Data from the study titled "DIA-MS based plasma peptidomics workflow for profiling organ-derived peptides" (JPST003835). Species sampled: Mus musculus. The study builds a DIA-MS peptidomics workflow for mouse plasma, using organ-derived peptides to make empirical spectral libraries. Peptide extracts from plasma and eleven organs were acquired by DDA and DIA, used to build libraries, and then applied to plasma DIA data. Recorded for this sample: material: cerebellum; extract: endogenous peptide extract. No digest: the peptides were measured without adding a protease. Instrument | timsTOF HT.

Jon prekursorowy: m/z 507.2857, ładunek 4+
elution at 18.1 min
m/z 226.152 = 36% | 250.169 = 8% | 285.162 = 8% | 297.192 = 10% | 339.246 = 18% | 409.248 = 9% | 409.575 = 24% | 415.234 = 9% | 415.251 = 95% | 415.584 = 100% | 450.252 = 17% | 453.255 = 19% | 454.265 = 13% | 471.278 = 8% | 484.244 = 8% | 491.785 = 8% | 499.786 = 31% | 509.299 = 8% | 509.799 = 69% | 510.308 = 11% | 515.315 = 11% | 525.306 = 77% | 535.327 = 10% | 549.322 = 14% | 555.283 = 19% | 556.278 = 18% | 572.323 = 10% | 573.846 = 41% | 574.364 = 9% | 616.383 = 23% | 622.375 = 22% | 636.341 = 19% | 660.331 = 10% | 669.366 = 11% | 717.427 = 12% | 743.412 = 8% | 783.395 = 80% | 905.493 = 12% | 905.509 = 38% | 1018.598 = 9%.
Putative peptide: (+42.01)-SEPKAIDPKLSTTDRVVK
Certainty: probable, 90%
Chemical formula: C88H152N24O30 | Theoretical neutral mass: 2025.1106 Da | Precursor error: +1.5 ppm | Share of listed intensity explained: 66% | Bond coverage: 8 of 17 | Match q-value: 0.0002 | From protein: Protein phosphatase 3 catalytic subunit alpha (Ppp3ca, P63328) | Position in protein: 2-19 | Protein's organism: Mus musculus | Precursor neutral mass: 2025.114 Da
Peak labels:
m/z 226.152 = 36% = n/a | 250.169 = 8% = n/a | 285.162 = 8% = n/a | 297.192 = 10% = internal-PKA | 339.246 = 18% = n/a | 409.248 = 9% = n/a | 409.575 = 24% = n/a | 415.234 = 9% = n/a | 415.251 = 95% = y11³⁺ | 415.584 = 100% = y11³⁺+i | 450.252 = 17% = n/a | 453.255 = 19% = y8²⁺ | 454.265 = 13% = internal-IDPK | 471.278 = 8% = n/a | 484.244 = 8% = b4 | 491.785 = 8% = n/a | 499.786 = 31% = n/a | 509.299 = 8% = n/a | 509.799 = 69% = y9²⁺ | 510.308 = 11% = n/a | 515.315 = 11% = n/a | 525.306 = 77% = internal-PKAID | 535.327 = 10% = n/a | 549.322 = 14% = n/a | 555.283 = 19% = b5 | 556.278 = 18% = n/a | 572.323 = 10% = n/a | 573.846 = 41% = y10²⁺ | 574.364 = 9% = n/a | 616.383 = 23% = y5 | 622.375 = 22% = y11²⁺ | 636.341 = 19% = n/a | 660.331 = 10% = n/a | 669.366 = 11% = n/a | 717.427 = 12% = y6 | 743.412 = 8% = n/a | 783.395 = 80% = b7 | 905.493 = 12% = n/a | 905.509 = 38% = y8 | 1018.598 = 9% = y9.